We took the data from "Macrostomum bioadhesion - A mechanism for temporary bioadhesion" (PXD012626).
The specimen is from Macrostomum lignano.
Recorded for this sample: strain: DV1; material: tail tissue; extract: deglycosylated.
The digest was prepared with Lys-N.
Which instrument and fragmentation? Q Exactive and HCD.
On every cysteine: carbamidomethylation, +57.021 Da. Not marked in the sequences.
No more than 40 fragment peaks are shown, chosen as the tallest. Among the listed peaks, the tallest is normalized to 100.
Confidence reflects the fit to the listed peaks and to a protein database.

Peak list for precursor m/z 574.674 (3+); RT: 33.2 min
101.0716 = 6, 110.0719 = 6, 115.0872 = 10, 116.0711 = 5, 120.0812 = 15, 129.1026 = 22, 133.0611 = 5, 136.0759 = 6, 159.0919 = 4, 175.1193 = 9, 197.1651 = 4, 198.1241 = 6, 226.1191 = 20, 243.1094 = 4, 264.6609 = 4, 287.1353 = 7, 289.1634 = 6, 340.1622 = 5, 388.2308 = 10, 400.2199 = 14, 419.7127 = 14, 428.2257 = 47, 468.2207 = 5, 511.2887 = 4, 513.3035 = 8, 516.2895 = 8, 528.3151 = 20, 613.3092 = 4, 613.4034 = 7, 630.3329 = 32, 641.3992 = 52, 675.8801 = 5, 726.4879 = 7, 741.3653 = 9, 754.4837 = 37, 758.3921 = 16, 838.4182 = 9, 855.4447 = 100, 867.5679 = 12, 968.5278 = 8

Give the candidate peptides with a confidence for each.
KLSAQIIIPQNQVNR 99%

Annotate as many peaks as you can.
[(175.12, "y1"), (289.16, "y2"), (388.23, "y3"), (516.29, "y4"), (630.33, "y5"), (758.39, "y6"), (855.44, "y7"), (428.23, "y7 2+"), (968.53, "y8"), (528.32, "b5"), (264.66, "b5 2+"), (641.40, "b6"), (754.48, "b7"), (867.57, "b8"), (613.31, "y5-NH3"), (741.37, "y6-NH3"), (838.42, "y7-NH3"), (419.71, "y7-NH3 2+"), (511.29, "b5-NH3"), (613.40, "a6"), (726.49, "a7"), (198.12, "internal PQ-CO"), (226.12, "internal PQ"), (243.11, "internal QN"), (287.14, "internal SAQ"), (340.16, "internal PQN"), (400.22, "internal LSAQ"), (468.22, "internal PQNQ"), (101.07, "imm(Q)")]

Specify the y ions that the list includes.
y1, y2, y3, y4, y5, y6, y7 and y8.

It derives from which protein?
Uncharacterized protein (BOX15_Mlig017167g1, A0A267FLR4), residues 314 to 328 (not unique: other genes encoding it, 3).